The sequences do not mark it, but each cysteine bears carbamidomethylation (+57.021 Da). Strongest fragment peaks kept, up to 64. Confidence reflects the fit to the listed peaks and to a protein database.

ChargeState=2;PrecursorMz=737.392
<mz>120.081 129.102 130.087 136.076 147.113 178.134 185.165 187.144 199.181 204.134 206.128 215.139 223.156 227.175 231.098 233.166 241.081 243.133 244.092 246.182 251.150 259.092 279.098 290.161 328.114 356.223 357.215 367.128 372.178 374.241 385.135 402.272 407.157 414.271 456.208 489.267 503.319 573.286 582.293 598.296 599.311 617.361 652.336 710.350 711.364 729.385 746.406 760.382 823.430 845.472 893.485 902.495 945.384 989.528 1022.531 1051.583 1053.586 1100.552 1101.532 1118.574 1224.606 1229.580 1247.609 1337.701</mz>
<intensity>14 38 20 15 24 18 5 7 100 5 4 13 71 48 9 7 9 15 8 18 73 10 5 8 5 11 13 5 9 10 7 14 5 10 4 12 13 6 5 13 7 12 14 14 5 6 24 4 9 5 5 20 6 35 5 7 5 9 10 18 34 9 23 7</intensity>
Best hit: LLEESGVENTGVVK
Assignment confidence: 0.99
PTMs: none
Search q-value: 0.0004
Order not shown by the fragments: G11-V12
Explained peaks: 129.102 -> y1-H2O | 130.087 -> y1-NH3 | 147.113 -> y1 | 199.181 -> a2 | 215.139 -> int. LE-CO | 227.175 -> b2 | 231.098 -> int. EE-CO | 241.081 -> int. EE-H2O | 243.133 -> int. LE | 244.092 -> int. EN | 246.182 -> y2 | 259.092 -> int. EE | 357.215 -> int. TGVV | 372.178 -> int. LEE | 402.272 -> y4 | 503.319 -> y5 | 617.361 -> y6 | 729.385 -> y7-NH3 | 746.406 -> y7 | 845.472 -> y8 | 902.495 -> y9 | 989.528 -> y10 | 1100.552 -> y11-H2O | 1118.574 -> y11 | 1247.609 -> y12
Another precursor seems to contribute: HLTTEQIYDQVK (2+, m/z 737.88): 251.150 -> b2 | 374.241 -> y3 | 489.267 -> y4 | 582.293 -> b5 | 652.336 -> y5 | 710.350 -> b6 | 823.430 -> b7 | 1224.606 -> y10 | 1229.580 -> b10 | 1337.701 -> y11

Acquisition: Sample conditions: organism: Clostridium kluyveri-dominated enrichment culture; material: cell pellet; medium: mineral medium. The sample was digested using trypsin. Data were collected with HCD fragmentation on Q Exactive.